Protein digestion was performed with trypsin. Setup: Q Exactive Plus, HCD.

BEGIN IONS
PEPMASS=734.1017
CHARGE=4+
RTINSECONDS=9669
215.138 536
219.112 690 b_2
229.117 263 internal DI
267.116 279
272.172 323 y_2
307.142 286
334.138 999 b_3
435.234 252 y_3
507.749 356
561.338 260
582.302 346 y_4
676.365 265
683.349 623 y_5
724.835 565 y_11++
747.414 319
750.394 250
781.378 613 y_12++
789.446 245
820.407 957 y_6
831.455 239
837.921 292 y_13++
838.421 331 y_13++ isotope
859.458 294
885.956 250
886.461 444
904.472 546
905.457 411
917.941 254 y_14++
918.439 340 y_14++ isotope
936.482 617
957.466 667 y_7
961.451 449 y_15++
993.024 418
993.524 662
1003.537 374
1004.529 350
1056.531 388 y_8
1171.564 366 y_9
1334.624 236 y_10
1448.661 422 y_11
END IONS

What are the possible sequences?
FADIYMASLSC(cam)LLNYDVHHTFYPR 99%

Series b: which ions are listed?
b2 and b3.